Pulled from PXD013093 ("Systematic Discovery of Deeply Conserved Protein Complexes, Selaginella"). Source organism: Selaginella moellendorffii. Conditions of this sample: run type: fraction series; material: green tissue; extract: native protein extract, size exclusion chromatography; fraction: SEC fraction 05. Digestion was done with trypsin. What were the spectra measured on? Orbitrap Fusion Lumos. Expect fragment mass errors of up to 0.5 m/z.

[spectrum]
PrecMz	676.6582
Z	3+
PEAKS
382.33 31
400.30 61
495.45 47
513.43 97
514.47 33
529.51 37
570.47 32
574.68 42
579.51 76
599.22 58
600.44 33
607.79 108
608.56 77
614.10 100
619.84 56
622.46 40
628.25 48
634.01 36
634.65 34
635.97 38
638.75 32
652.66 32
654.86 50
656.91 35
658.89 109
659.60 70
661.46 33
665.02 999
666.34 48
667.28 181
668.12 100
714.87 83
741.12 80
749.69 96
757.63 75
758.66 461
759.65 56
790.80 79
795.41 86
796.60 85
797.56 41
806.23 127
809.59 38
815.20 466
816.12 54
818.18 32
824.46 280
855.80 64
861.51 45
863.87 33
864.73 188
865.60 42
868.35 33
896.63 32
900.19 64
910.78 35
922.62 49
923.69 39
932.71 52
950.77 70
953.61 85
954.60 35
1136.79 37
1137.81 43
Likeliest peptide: GATAVISTIGGFGTNEEM(+15.99)EK
Confidence in the match: 0.99
Elemental formula: C85H138N22O33S
Precursor error: +0.5 ppm
Bond coverage: 10 of 19
Neutral mass: 2026.953 Da
Order not fixed by the main ion series: G1-A2, T8-I9, G11-F12, G13-T14, N15-K20
Interpreted peaks:
y6+ 795.41
y8+ +GT 953.61
y10++ +GF 579.51
y11++ +G 607.79
y13++ +TI 714.87
y14++ +S 758.66
y15++ +I 815.20
y16++ +V 864.73
y17++ +A 900.19
y18++ +T 950.77
b5+ 400.30
b6+ +I 513.43
y14-H2O++ 749.69
y15-H2O++ 806.23
b5-H2O+ 382.33
b6+ 13C 514.47
y8+ 13C 954.60